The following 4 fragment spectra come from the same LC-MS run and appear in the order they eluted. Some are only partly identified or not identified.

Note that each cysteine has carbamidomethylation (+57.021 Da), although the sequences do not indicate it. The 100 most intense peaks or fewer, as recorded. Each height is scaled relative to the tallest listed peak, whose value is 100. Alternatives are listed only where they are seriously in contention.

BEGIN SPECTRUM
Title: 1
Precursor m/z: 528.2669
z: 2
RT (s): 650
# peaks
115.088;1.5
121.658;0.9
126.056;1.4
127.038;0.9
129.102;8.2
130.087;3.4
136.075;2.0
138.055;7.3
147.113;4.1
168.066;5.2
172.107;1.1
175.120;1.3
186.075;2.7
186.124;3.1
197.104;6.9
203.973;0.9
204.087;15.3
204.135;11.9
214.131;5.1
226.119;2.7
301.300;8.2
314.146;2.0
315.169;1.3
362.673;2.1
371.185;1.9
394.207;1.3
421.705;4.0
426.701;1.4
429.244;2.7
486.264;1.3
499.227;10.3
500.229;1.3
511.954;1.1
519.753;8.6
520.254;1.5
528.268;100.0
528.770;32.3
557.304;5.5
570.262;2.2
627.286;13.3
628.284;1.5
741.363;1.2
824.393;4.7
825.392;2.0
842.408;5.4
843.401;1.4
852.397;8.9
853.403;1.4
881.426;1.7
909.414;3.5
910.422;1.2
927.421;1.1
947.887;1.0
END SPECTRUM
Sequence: unknown

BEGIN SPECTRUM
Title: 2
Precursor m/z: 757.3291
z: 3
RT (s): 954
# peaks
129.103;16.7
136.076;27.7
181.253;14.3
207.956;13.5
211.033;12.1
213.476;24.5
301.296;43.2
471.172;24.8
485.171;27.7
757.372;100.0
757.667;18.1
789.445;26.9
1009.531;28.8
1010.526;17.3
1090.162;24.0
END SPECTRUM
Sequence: TGSHHCECYEGYTLNADKK - weak, 60%
Fragment matches: [(129.10, "y1-18"), (136.08, "Imm-Y"), (485.17, "b8^2+"), (789.45, "y7"), (1009.53, "y9"), (1010.53, "y9 13C")]

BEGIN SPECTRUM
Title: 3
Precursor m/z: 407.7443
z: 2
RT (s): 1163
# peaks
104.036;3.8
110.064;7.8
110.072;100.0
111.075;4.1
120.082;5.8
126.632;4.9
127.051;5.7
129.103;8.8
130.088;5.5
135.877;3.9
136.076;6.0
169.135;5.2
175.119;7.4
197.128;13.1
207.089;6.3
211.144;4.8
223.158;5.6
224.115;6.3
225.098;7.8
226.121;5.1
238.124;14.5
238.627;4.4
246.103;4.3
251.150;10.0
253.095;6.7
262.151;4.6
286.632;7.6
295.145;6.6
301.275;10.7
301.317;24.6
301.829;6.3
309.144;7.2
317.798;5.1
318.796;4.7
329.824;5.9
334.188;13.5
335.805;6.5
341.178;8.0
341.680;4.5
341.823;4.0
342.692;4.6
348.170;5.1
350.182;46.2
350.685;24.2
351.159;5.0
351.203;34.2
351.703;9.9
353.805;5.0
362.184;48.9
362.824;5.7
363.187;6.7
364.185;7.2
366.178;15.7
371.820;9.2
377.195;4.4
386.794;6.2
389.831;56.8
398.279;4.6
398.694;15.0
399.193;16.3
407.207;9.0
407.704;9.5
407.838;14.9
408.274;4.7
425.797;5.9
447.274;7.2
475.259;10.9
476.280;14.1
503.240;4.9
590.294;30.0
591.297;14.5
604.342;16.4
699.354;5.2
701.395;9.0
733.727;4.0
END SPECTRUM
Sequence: LPQTLSR - moderate, 75%
Fragment matches: [(175.12, "y1"), (211.14, "b2"), (262.15, "y2"), (342.69, "y6-17^2+"), (351.20, "y6^2+"), (351.70, "y6^2+ 13C"), (476.28, "y4"), (604.34, "y5"), (701.40, "y6")]

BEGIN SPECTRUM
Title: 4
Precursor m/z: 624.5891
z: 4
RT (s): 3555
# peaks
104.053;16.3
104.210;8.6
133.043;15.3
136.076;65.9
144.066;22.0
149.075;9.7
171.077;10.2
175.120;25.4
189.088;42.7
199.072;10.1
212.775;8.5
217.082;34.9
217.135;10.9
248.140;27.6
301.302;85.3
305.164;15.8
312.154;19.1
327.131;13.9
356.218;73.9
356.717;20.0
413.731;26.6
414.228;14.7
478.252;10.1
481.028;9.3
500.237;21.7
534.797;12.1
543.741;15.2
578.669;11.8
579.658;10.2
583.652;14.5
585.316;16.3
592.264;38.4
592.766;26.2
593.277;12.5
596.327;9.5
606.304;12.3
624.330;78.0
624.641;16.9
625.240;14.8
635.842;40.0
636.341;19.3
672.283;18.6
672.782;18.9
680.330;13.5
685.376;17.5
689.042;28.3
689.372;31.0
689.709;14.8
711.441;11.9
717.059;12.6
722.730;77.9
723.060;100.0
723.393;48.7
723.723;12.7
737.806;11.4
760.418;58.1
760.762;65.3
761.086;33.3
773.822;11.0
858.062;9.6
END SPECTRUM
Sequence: no confident match

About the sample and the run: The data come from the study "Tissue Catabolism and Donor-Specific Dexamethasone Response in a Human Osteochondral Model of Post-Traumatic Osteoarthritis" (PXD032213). Derived from Homo sapiens. Sample conditions: material: articular cartilage; clinical group: normal (Collins grade 0-1); treatment: no treatment; time: 21 days culture; medium: low-glucose phenol red-free DMEM. The proteins were cleaved with trypsin. How were the spectra acquired? On Q Exactive HF-X, using HCD.